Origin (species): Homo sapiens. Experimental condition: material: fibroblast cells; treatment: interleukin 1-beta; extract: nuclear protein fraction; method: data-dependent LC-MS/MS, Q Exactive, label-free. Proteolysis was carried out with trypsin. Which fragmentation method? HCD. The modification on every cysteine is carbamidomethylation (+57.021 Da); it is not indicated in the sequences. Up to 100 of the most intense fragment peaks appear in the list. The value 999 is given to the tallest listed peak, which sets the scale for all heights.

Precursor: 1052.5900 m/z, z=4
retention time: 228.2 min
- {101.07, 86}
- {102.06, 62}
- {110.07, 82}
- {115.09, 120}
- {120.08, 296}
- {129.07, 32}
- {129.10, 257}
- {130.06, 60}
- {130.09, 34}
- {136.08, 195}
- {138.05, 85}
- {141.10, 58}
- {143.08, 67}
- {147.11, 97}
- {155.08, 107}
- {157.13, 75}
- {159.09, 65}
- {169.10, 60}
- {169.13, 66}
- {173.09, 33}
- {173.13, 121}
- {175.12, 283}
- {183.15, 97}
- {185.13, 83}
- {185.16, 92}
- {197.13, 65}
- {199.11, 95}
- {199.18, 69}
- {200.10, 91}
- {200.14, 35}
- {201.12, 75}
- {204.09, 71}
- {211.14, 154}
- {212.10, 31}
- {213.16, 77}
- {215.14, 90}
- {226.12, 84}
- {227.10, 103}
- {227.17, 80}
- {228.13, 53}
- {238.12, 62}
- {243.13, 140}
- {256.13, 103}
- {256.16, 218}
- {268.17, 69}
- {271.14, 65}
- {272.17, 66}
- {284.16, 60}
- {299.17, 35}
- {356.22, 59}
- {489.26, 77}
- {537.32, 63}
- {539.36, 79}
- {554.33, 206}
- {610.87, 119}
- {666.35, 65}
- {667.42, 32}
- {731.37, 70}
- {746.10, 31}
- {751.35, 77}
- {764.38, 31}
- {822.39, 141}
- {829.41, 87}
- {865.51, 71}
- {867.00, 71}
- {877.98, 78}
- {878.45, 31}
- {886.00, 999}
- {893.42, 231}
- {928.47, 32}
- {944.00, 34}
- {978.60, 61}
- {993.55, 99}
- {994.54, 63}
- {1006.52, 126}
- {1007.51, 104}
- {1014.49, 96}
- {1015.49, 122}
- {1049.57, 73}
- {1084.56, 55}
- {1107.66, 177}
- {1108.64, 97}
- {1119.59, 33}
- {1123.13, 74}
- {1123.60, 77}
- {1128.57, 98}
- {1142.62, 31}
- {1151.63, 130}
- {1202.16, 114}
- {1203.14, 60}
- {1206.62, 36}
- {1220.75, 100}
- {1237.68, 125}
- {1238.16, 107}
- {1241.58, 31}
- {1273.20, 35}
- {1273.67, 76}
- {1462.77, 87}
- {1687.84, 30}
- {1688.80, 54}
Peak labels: {"y15++": 886.00, "immonium F": 120.08, "y1": 175.12, "b11++": 554.33, "immonium Y": 136.08, "b11": 1107.66, "y20++": 1151.63, "y22++": 1237.68, "b12++": 610.87, "y21++": 1202.16, "internal PGT": 256.13, "b12": 1220.75, "immonium Q": 101.07, "b5": 539.36, "y19++": 1123.13, "y18++": 1049.57, "b17++": 867.00, "b9": 865.51, "internal AQA": 271.14, "y5": 666.35, "y4": 537.32, "immonium E": 102.06, "internal PGT-H2O": 238.12, "b10": 978.60, "internal PVS": 284.16, "y23++": 1273.20, "b13++": 667.42, "y20-H2O++": 1142.62}
Best match: IGLVRPGTALELLEAQAATGFIVDPVSNLRLPVEEAYKR picked at isotope +1 - high, 90%
Modified residues: none; Elemental formula: C190H313N51O56; Theoretical neutral mass: 4205.3212 Da; Cleavages seen: 16 of 38; Neutral mass: 4206.331 Da (M+1 peak)